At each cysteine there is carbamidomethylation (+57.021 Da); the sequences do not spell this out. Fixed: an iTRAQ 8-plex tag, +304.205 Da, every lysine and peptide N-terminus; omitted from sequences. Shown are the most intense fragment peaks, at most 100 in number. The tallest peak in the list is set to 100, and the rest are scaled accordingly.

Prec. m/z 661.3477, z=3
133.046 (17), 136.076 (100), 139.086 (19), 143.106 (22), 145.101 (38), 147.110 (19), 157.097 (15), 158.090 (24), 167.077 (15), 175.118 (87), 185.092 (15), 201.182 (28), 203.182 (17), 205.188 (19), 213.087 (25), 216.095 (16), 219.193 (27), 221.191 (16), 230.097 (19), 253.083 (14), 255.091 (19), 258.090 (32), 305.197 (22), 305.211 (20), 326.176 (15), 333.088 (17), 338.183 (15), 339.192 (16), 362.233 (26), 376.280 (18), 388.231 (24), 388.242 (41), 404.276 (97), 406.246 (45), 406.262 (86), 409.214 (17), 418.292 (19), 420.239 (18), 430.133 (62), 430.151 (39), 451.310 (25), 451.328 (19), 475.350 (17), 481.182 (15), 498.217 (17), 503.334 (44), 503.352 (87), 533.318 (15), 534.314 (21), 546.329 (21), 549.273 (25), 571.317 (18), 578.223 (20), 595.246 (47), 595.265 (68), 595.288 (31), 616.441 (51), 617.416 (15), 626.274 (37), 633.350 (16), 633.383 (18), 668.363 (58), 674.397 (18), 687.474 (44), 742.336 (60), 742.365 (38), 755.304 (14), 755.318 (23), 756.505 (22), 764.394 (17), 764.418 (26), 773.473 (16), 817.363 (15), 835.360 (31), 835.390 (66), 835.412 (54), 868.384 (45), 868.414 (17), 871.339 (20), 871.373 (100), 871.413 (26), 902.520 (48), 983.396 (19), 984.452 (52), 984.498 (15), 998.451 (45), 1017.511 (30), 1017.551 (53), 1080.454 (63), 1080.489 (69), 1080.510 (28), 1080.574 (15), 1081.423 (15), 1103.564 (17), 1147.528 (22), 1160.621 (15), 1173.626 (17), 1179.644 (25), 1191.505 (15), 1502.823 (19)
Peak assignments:
- y1 +R, 175.118
- y3 +FS, 409.214
- y5 +CG, 626.274
- y6 +E, 755.318
- y7 +L, 868.384
- y9 +PD, 1080.489
- b1 +V, 404.276
- b2 +V, 503.352
- b3 +L, 616.441
- b4 +A, 687.474
- y1-NH3, 158.090
- y10-NH3, 1191.505
- b5-H2O, 756.505
- a1, 376.280
- a2, 475.350
- int. PDL, 326.176
Leading candidate: VVLASQPDLECGFSR 0.99
Formula: C79[13C]7H140N23[15N]O27S
Precursor mass error: -1.7 ppm
Intensity explained: 21%
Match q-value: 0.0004
Protein's organism: Felis catus
Precursor neutral mass: 1981.021 Da

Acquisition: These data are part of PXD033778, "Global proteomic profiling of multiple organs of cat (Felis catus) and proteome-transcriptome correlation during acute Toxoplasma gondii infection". The sample was taken from Felis catus. Experimental condition: time: 7 days post-infection. Protease used: trypsin. Which instrument? TripleTOF 5600.